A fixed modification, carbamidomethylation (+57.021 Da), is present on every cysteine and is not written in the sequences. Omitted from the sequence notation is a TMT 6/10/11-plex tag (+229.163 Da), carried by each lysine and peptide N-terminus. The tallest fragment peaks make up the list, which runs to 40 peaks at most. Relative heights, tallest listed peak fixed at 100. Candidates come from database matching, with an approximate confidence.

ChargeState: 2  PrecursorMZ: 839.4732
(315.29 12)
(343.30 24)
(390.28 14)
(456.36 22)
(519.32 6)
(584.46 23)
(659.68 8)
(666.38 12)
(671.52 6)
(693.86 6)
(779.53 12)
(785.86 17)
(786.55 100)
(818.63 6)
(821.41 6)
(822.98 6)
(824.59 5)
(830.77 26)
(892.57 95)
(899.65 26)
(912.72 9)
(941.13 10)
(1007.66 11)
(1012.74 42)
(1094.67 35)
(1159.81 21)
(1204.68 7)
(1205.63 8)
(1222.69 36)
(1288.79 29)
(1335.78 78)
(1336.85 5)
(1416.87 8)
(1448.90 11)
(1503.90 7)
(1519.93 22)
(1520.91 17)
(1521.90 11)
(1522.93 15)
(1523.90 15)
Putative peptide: ILQSDLLFEQSR
Conf.: 0.99
Chemical formula: C72[13C]4H125N18[15N]O23
Theoretical neutral mass: 1676.9300 Da
Residues the ladder does not order: none
Peak annotations:
315.29 → a1
343.30 → b1
390.28 → y3
456.36 → b2
519.32 → y4
584.46 → b3
666.38 → y5
671.52 → b4
779.53 → y6
786.55 → b5
830.77 → parent-H2O²⁺
892.57 → y7
899.65 → b6
1007.66 → y8
1012.74 → b7
1094.67 → y9
1159.81 → b8
1204.68 → y10-H2O
1205.63 → y10-NH3
1222.69 → y10
1288.79 → b9
1335.78 → y11
1336.85 → y11 M+1
1416.87 → b10
1503.90 → b11

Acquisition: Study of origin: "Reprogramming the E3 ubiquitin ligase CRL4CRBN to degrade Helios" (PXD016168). The sample was prepared from Homo sapiens. Experimental condition: run type: fraction series; strain: Jurkat; material: cells; health: T-cell acute lymphoblastic leukemia cell line; time: 4 hours; tmt channels: vehicle (DMSO) x3, ALV1 1 µM, ALV2 1 µM; fraction: 19. Protease: trypsin. The instrument in this experiment was Orbitrap Fusion Lumos; ions were fragmented by CID. Fragment m/z values are accurate only to about 0.5.